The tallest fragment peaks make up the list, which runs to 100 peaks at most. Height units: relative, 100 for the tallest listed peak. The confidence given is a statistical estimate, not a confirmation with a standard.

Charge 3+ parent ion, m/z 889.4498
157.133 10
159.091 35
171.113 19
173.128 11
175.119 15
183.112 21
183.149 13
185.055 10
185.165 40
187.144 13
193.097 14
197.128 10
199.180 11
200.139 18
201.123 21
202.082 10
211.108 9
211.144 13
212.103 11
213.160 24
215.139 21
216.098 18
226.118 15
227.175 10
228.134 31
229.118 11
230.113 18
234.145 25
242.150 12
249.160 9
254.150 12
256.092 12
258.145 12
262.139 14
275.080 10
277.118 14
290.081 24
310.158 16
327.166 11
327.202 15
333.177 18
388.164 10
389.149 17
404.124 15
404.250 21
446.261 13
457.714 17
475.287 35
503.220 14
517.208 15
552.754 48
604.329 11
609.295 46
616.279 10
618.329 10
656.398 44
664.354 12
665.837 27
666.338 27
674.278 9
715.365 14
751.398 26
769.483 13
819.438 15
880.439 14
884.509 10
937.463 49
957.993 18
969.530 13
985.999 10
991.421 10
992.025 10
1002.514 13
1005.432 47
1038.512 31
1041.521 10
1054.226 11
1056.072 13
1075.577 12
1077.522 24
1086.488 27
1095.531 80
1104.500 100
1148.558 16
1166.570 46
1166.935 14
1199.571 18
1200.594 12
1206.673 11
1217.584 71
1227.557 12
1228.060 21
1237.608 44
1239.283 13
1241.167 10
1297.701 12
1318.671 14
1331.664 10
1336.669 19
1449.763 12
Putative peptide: ITGTSQADC(+57.02)AVLIVAAGTGEFEAGISK
Confidence: very high, 99%
Modifications: carbamidomethylation on C9; Formula: C114H188N30O41S; Mass error: +0.3 ppm; Intensity explained: 43%; Bond coverage: 16 of 26; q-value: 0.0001; Neutral mass: 2665.328 Da; Residues the ladder does not order: I1-T2, G3-A10, G24-I25, S26-K27
Fragment assignments: 187.144 a(2); 197.128 b(2)-H2O; 212.103 int AGT-H2O; 215.139 b(2); 216.098 int GTG; 230.113 int AGT; 234.145 y(2); 242.150 int VAA; 254.150 b(3)-H2O; 258.145 int GIS; 404.250 y(4); 475.287 y(5); 604.329 y(6); 751.398 y(7); 880.439 y(8); 937.463 y(9); 1005.432 b(10); 1038.512 y(10); 1077.522 y(11)-H2O; 1086.488 b(11)-H2O; 1095.531 y(11); 1104.500 b(11); 1148.558 y(12)-H2O; 1166.570 y(12); 1199.571 b(12)-H2O; 1217.584 b(12); 1237.608 y(13); 1318.671 y(14)-H2O; 1336.669 y(14); 1449.763 y(15)

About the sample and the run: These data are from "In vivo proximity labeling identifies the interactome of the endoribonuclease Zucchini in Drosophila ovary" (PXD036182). The sample derives from Drosophila melanogaster. Ovaries lysed in SDS, acetone precipitated, urea denatured, reduced, alkylated, trypsin digested; biotinylated peptides enriched on streptavidin beads and eluted with acetonitrile/TFA; label-free LC-MS/MS on Orbitrap Eclipse. Conditions of this sample: material: ovary; genotype: transgenic Zucchini-TurboID; treatment: bait: Zucchini-TurboID; extract: streptavidin-enriched biotinylated peptides. Protease: trypsin. The mass spectrometer used was Orbitrap Eclipse, with HCD as the fragmentation method.